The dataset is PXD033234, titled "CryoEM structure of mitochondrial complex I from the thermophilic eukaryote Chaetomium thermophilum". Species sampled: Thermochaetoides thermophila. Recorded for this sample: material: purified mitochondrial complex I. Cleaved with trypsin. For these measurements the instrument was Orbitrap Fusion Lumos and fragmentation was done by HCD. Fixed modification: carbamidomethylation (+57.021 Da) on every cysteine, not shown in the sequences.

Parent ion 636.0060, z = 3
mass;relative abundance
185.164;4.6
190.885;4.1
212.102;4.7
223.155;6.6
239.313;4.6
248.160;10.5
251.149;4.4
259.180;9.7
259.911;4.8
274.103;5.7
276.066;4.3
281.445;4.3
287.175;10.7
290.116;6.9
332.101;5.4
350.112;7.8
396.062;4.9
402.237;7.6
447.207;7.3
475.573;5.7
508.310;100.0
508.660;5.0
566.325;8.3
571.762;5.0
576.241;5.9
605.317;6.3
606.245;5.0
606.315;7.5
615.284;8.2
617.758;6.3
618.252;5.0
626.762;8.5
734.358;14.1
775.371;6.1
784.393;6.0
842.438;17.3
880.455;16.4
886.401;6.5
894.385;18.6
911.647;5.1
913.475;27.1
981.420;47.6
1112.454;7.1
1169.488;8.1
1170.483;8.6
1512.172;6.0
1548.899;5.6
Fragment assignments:
| m/z | ion |
|---|---|
| 185.164 | a_2 |
| 566.325 | y_4 |
| 842.438 | b_7 |
| 880.455 | y_7 |
| 913.475 | b_8 |
Proposed peptide: LVRQETDAIDQAYQKK
Probability correct: 0.90
Mods: none; Monoisotopic mass: 1904.9956 Da; Precursor error: +0.3 ppm; Intensity explained: 15%; Bond coverage: 4 of 15; Order taken from the database: L1-D7, D10-A12, Y13-K16